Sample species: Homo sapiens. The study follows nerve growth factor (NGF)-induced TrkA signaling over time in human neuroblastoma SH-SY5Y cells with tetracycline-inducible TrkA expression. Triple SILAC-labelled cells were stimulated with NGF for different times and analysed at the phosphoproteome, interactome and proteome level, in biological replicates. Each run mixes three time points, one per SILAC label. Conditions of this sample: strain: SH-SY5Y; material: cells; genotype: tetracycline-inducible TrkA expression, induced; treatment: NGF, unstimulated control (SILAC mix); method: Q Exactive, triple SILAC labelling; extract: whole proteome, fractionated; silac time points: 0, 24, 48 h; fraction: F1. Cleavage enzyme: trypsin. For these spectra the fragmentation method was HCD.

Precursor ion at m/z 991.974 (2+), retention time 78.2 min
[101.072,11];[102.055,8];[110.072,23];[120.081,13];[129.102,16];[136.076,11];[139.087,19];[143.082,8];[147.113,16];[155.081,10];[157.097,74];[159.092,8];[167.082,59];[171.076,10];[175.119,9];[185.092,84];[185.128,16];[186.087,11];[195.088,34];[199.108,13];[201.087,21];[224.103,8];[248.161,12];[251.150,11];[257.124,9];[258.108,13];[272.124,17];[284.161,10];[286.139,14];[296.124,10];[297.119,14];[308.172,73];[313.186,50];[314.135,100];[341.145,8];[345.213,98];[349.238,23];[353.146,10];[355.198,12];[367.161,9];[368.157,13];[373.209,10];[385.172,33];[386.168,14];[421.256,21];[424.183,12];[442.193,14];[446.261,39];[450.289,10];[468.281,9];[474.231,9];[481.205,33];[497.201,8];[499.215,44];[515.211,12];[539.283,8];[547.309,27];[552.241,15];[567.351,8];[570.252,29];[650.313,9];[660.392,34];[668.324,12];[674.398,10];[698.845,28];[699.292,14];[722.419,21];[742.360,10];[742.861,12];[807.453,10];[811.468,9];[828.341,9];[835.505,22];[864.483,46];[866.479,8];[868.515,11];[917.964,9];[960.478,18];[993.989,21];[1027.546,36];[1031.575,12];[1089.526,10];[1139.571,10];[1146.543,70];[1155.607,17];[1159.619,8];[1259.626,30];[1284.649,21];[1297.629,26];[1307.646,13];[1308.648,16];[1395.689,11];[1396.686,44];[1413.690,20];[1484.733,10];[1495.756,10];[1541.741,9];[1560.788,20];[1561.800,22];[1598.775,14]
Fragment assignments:
y1	147.113
y2	248.161
y3	345.213
y4	446.261
y5	547.309
y6	660.392
y8	864.483
y9	1027.546
y10	1155.607
y11	1284.649
y12	1413.690
y13	1484.733
y13^2+	742.861
y14	1541.741
y15	1598.775
b2	185.092
b3	314.135
b4	385.172
b5	442.193
b6	499.215
b7	570.252
b8	699.292
b9	828.341
y1-18	129.102
y12-18	1395.689
b2-18	167.082
b3-18	296.124
b4-18	367.161
b5-18	424.183
b6-18	481.205
b7-18	552.241
a2	157.097
a3	286.139
int(AGG)	186.087
int(TP)	199.108
int(AE)	201.087
int(AGGA)	257.124
int(EQ)	258.108
int(AEA)	272.124
imm. Q	101.072
imm. E	102.055
imm. F	120.081
imm. Y	136.076
Peptide matches:
#1 [+42.0106]-AAEAGGAEEQYGFLTTPTK: high
Mods: acetylation on the N-terminus; Chemical formula: C87H131N21O32; Calculated mass: 1981.9269 Da; Explained intensity: 54%; Bonds covered: 16 of 18; Source protein: Microtubule-associated protein 1B (MAP1B, P46821); Location: 1052-1070; Taxon: Homo sapiens; Observed mass: 1981.933 Da; Order not shown by the fragments: A1-A2, G12-F13